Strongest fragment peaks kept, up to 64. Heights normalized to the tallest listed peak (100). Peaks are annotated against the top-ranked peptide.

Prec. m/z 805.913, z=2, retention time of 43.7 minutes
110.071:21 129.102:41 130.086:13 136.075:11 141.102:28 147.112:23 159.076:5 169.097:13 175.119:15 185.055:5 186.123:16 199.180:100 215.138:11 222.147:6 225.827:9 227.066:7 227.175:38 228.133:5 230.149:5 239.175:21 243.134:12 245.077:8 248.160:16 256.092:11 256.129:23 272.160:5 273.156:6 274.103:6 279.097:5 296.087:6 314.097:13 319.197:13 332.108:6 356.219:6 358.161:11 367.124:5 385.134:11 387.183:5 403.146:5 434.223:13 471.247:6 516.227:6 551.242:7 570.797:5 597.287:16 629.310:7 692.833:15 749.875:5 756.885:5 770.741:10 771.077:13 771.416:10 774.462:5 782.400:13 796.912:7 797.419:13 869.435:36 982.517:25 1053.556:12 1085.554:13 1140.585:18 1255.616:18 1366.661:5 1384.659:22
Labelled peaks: y1 +K (147.112), y2 +T (248.160), y3 +A (319.197), y4 +D (434.223), y5 +Y (597.287), y6 +K[+57.0215] (782.400), y7 +S (869.435), y8 +L (982.517), y9 +A (1053.556), y10 +S (1140.585), y10++ (570.797), y11 +D (1255.616), y12 +E (1384.659), y12++ (692.833), b2 +LL (227.175), b3 +E (356.219), b4 +D (471.247), b6 +SA (629.310), y1-H2O (129.102), y1-NH3 (130.086), y2-H2O (230.149), a2 (199.180), precursor-H2O++ (796.912), internal SA (159.076), internal LE-CO (215.138), internal ED-H2O (227.066), internal LE (243.134), internal ED (245.077), internal DSA-H2O (256.092), internal SAL (272.160), internal SK[+57.0215] (273.156), internal DSA (274.103), internal YD (279.097), internal EDS-H2O (314.097), internal EDS (332.108), internal LED (358.161), internal DSAL (387.183), internal EDSA (403.146), internal SK[+57.0215]YD (551.242), imm. Y (136.075), precursor-H2O++ 13C (797.419)
Proposed peptide: LLEDSALSK[+57.0215]YDATK
Probability: 90%
Alternatives: nothing close
Molecular formula: C70H115N17O26; Calculated monoisotopic mass: 1609.8199 Da; Intensity explained: 71%; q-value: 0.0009; Taxon: Homo sapiens

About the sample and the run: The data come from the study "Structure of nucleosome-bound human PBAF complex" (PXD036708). Sample from Homo sapiens. Recorded for this sample: strain: Expi293F; material: purified recombinant PBAF complex bound to acetylated nucleosome; treatment: DSS cross-linking with ADP-BeF3. Digestion enzyme: trypsin. Which instrument and fragmentation? Q Exactive and HCD.